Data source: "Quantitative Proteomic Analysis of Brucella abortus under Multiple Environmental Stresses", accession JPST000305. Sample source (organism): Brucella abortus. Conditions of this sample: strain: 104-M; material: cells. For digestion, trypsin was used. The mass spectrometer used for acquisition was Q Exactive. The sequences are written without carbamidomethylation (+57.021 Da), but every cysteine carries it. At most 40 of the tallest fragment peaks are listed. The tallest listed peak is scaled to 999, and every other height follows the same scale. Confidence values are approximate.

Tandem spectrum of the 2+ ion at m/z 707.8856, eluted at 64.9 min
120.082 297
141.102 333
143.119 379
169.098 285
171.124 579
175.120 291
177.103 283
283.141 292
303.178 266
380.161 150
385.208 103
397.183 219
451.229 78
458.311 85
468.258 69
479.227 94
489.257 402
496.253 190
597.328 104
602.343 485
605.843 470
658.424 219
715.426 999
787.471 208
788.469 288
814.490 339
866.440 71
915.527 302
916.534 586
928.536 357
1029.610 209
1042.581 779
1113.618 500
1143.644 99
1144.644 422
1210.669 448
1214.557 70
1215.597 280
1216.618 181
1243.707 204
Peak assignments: y6 715.426 | y9 1042.581 | y10 1113.618 | y5 602.343 | y11++ 605.843 | y11 1210.669 | y4 489.257 | y8 928.536 | y7 814.490 | internal PA-CO 141.102 | imm. F 120.082 | internal PAN 283.141 | y1 175.120 | internal PA 169.098 | a2 177.103 | y3 303.178 | internal PANN 397.183 | internal PANNV 496.253 | y11-NH3++ 597.328
Best hit: GFPANNVLLWGAR
Confidence: 0.99
Also possible: none
Mods: none; Explained intensity: 61%; Cleavages seen: 10 of 12; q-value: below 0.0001; From protein: Uncharacterized protein (BruAb1_0901, Q57DL8); Protein positions: 80-92; Protein's organism: Brucella abortus; Stretches of unproven order: G1-F2, G11-A12
Probably co-isolated: AVVDIQESLAVLR (2+, m/z 706.91): b4 385.208 | y4 458.311 | y6 658.424 | y7 787.471 | y8 915.527 | y10 1143.644